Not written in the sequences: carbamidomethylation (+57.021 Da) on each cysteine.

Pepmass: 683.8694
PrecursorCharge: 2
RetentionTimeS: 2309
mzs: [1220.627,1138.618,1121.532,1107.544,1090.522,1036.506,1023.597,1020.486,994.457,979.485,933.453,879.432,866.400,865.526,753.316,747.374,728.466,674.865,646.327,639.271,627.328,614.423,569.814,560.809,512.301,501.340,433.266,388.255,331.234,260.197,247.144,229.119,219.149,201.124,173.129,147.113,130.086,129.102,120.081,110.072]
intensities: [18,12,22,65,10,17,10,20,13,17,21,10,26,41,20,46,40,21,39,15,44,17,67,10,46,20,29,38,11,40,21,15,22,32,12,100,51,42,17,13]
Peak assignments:
147.113 → y1 +K
260.197 → y2 +I
331.234 → y3 +A
388.255 → y4 +G
501.340 → y5 +L
614.423 → y6 +L
728.466 → y7 +N
865.526 → y8 +H
433.266 → y8^2
1023.597 → y10 +GT
512.301 → y10^2
1138.618 → y11 +D
569.814 → y11^2
627.328 → y12^2 +D
229.119 → b2 +LD
639.271 → b6
753.316 → b7 +N
866.400 → b8 +L
979.485 → b9 +L
1036.506 → b10 +G
1107.544 → b11 +A
1220.627 → b12 +I
129.102 → y1-18
130.086 → y1-17
560.809 → y11-18^2
1090.522 → b11-17
201.124 → a2
674.865 → precursor-18^2
110.072 → imm(H)
Best candidate: LDDGTHNLLGAIK (almost certain)
Elemental formula: C59H99N17O20 | Mass error: -0.7 ppm | Cleavages seen: 11 of 12 | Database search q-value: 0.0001

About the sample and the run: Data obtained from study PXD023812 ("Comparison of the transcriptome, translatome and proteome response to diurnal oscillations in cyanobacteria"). The analysed material came from Synechocystis sp. PCC 6803 substr. GT-I. Proteins were subjected to digestion with trypsin. The mass spectrometer used was Q Exactive HF, with HCD as the fragmentation method.